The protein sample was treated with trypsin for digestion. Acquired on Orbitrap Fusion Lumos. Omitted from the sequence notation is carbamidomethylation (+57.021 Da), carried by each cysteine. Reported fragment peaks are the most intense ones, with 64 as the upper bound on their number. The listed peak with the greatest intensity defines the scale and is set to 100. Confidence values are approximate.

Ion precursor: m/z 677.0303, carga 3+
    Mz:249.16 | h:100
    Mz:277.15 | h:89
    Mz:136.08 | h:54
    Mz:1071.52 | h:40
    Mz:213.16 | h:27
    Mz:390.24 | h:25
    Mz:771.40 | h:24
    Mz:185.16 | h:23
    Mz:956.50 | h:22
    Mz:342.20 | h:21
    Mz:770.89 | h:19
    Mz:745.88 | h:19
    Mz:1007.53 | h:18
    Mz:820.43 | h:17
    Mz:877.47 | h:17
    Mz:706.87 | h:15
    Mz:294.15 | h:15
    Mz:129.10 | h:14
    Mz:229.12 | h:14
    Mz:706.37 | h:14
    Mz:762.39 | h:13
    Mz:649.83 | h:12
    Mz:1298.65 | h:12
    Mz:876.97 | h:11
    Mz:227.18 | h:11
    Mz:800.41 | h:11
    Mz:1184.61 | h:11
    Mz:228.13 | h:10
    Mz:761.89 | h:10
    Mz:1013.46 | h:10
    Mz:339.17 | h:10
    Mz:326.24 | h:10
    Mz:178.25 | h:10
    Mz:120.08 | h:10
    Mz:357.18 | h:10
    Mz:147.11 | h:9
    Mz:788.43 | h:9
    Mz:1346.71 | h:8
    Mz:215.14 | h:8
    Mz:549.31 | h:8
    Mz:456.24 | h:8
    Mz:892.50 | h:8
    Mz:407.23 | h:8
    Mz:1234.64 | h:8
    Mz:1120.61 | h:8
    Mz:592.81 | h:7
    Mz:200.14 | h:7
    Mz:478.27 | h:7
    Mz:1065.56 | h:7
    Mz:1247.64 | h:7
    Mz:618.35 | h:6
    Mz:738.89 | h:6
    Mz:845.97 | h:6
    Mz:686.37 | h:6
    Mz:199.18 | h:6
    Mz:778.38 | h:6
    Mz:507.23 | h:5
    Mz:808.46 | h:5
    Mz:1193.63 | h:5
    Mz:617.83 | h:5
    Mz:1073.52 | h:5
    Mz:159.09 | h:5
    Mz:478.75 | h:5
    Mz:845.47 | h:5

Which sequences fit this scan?
IYLVELNIDGVNHAAIM(ox)K
Confidence in the match: 0.99

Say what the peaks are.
[(129.10, "y1-H2O"), (136.08, "imm Y"), (147.11, "y1"), (185.16, "internal-LV-CO"), (200.14, "internal-LN-CO"), (213.16, "internal-LV"), (228.13, "internal-LN"), (229.12, "internal-VE"), (249.16, "a2"), (277.15, "b2"), (294.15, "y2"), (339.17, "internal-ELN-H2O"), (342.20, "internal-LVE"), (357.18, "internal-ELN"), (390.24, "b3"), (407.23, "y3"), (456.24, "internal-VELN"), (478.27, "y4"), (478.75, "y9(2+)"), (549.31, "y5"), (592.81, "y11(2+)"), (617.83, "y12-CH4SO(2+)"), (618.35, "b5"), (649.83, "y12(2+)"), (686.37, "y6"), (706.37, "y13(2+)"), (706.87, "y13(2+) isotope"), (738.89, "y14-CH4SO(2+)"), (761.89, "y14-H2O(2+)"), (762.39, "y14-NH3(2+)"), (770.89, "y14(2+)"), (771.40, "y14(2+) isotope"), (788.43, "y15-CH4SO(2+)"), (800.41, "y7"), (820.43, "y15(2+)"), (845.47, "b7"), (876.97, "y16(2+)"), (877.47, "y16(2+) isotope"), (892.50, "y9-CH4SO"), (956.50, "y9"), (1007.53, "y10-CH4SO"), (1071.52, "y10"), (1120.61, "y11-CH4SO"), (1184.61, "y11"), (1298.65, "y12")]

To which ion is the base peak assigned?
That peak, m/z 249.16, is a2: the first 2 residues (IY), charge 1+, minus CO.

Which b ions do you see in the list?
b2, b3, b5 and b7.

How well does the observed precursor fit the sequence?
The calculated m/z comes out at 677.0311, for an error of -1.1 ppm.

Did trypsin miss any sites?
None were missed.